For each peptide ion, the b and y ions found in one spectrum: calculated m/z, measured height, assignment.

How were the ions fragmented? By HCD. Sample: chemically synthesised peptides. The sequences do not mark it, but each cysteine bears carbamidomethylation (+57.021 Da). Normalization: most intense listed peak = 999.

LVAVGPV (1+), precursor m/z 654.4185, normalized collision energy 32
213.160;470 b2
215.139;839 y2
272.160;679 y3
284.197;999 b3
371.229;150 y4
383.265;80 b4
440.287;50 b5
442.266;70 y5
541.334;110 y6

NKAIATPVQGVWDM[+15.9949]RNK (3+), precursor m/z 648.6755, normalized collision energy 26
147.113;60 y1
261.156;30 y2
282.650;30 y4^2
314.182;270 b3
348.706;40 b7^2
427.266;320 b4
462.269;50 b9^2
482.737;30 y7^2
490.780;70 b10^2
498.303;60 b5
511.248;70 y8^2
564.292;60 y4
575.277;40 y9^2
599.351;160 b6
673.338;310 y11^2
679.319;50 y5
723.862;270 y12^2
759.380;689 y13^2
795.472;60 b8
815.922;999 y14^2
851.441;240 y15^2
980.552;60 b10
1021.488;120 y8
1149.547;40 y9

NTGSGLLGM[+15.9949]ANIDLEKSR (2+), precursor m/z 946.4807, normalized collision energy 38
175.119;235 y1
216.098;426 b2
262.151;264 y2
273.119;118 b3
360.151;29 b4
390.246;367 y3
417.173;88 b5
519.289;206 y4
523.285;29 y9^2
530.257;88 b6
625.314;88 y11^2
632.373;999 y5
681.856;59 y12^2
747.400;441 y6
860.484;235 y7
1045.564;543 y9
1192.599;73 y10
1249.620;367 y11
1362.705;88 y12

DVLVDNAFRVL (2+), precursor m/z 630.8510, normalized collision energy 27
132.102;40 y1
215.103;759 b2
231.170;80 y2
328.187;869 b3
387.271;130 y3
427.255;130 b4
467.261;20 y8^2
515.769;80 b9^2
523.803;130 y9^2
534.340;240 y4
542.282;20 b5
605.377;120 y5
719.420;250 y6
727.362;50 b7
834.447;999 y7
933.515;609 y8
1030.532;90 b9
1046.599;250 y9
1129.600;30 b10

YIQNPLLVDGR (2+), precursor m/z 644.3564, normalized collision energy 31
175.119;40 y1
232.140;350 y2
277.155;180 b2
347.167;150 y3
385.232;110 y7^2
405.213;150 b3
442.253;10 y8^2
446.236;200 y4
506.283;20 y9^2
519.256;50 b4
559.320;190 y5
672.404;90 y6
769.457;999 y7
883.500;509 y8
1011.558;400 y9
1124.642;20 y10

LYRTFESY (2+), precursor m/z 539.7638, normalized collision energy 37
182.081;999 y1
269.113;390 y2
277.155;30 b2
433.256;160 b3
534.303;90 b4
681.372;180 b5
802.373;160 y6
810.414;569 b6
897.446;150 b7
965.436;190 y7

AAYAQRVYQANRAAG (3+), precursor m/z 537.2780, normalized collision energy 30
143.081;160 b2
306.145;70 b3
331.174;30 b6^2
488.258;60 y5
553.297;80 y10^2
559.295;140 y6
617.326;420 y11^2
652.845;919 y12^2
661.342;30 b6
687.353;100 y7
696.860;20 b12^2
732.379;20 b13^2
734.376;999 y13^2
760.410;30 b7
769.895;170 y14^2
850.417;50 y8
923.473;10 b8
949.485;10 y9

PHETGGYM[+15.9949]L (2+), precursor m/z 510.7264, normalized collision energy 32
132.102;140 y1
235.119;450 b2
279.137;160 y2
290.130;20 b6^2
364.162;90 b3
371.661;60 b7^2
442.201;10 y3
445.179;30 b8^2
462.200;30 y8^2
465.209;40 b4
522.231;50 b5
579.252;460 b6
742.315;999 b7
889.351;110 b8